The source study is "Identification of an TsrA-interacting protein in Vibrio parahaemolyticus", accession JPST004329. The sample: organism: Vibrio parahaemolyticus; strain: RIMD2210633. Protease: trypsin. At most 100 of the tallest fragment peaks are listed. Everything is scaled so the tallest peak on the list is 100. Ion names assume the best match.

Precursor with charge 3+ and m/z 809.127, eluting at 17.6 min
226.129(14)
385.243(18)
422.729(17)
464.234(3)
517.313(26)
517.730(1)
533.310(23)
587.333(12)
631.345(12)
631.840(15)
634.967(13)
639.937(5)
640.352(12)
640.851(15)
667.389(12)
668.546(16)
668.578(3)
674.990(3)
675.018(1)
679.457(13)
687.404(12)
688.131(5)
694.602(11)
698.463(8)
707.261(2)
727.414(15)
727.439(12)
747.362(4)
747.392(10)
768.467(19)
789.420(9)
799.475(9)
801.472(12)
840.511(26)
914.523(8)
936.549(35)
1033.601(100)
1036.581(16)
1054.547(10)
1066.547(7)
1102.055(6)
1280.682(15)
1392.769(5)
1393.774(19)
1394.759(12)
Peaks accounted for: y7+ 768.467 | y9+ 936.549 | y10+ 1033.601 | y10++ 517.313 | b8+ 747.392 | b9++ 422.729 | b11+ 1054.547 | b14++ 640.352 | b15+ 1392.769 | b5-H2O+ 464.234 | b11-H2O+ 1036.581 | b14-H2O++ 631.345 | int. PPLPGA 533.310 | b14++ M+1 640.851
Proposed sequence: HGSSIPPAPPLPGAIPPAPPLNLSK (strong)
Modified residues: none
Molecular formula: C113H181N29O30
Theoretical neutral mass: 2424.3529 Da
Share of listed intensity explained: 49%
Bond coverage: 7 of 24
Neutral mass: 2424.359 Da